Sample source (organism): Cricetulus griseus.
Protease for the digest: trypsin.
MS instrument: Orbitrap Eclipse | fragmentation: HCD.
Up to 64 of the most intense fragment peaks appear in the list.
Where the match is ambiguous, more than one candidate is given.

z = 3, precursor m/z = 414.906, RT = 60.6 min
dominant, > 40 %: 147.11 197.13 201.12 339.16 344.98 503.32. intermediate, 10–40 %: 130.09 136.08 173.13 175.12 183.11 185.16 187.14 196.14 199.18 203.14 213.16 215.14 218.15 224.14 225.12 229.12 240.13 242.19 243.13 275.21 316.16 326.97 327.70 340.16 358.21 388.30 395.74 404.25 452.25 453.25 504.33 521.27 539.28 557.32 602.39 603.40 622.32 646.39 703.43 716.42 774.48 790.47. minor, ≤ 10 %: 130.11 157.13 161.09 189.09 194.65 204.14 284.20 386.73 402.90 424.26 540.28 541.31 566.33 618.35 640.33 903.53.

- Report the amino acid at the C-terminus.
  K, lysine.

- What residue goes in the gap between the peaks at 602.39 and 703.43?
  The difference is 101.04, which corresponds to threonine (T), residue mass 101.05.

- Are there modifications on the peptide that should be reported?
  Yes. Present: cyclisation to pyroglutamate on the N-terminus.

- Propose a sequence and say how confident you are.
  [-17.0265]-QIDLSTVDLKK (0.90)

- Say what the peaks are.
  - 130.09: y1-NH3
- 147.11: y1
- 194.65: y3++
- 197.13: a2
- 225.12: b2
- 275.21: y2
- 386.73: y7-H2O++
- 388.30: y3
- 395.74: y7++
- 503.32: y4
- 540.28: b10-NH3++
- 602.39: y5
- 703.43: y6
- 790.47: y7

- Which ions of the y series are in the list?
  y1, y2, y3, y4, y5, y6 and y7.